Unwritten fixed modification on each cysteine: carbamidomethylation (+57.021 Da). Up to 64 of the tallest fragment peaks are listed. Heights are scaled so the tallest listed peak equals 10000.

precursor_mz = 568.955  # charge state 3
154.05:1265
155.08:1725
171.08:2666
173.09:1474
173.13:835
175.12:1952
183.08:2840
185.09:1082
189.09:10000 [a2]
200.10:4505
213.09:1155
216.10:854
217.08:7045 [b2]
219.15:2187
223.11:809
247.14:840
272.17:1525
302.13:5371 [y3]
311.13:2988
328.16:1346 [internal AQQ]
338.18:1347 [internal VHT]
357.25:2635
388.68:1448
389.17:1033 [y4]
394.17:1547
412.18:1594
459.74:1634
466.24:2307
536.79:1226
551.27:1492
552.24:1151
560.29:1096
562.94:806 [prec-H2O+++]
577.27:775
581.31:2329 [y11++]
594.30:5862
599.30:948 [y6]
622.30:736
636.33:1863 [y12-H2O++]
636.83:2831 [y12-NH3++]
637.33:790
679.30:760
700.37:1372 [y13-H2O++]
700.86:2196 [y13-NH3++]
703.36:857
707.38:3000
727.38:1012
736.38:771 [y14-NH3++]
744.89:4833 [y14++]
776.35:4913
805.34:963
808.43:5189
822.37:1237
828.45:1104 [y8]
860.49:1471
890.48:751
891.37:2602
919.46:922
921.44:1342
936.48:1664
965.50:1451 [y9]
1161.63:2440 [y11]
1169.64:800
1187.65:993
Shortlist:
  SEAQQPVHTKPLSPDA [90%]
PTMs: none
Monoisotopic mass: 1703.8479 Da
Matched intensity: 38%
Source protein: LIM domain and actin binding 1 (Lima1, G3HX69)
Protein positions: 350-365
Order not fixed by the main ion series: S1-E2, A3-Q5, P6-V7, T9-K10, P11-L12, P14-A16

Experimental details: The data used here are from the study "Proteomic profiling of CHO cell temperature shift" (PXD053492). Sample: Cricetulus griseus. Protease: trypsin. For these measurements the instrument was Orbitrap Eclipse and fragmentation was done by HCD.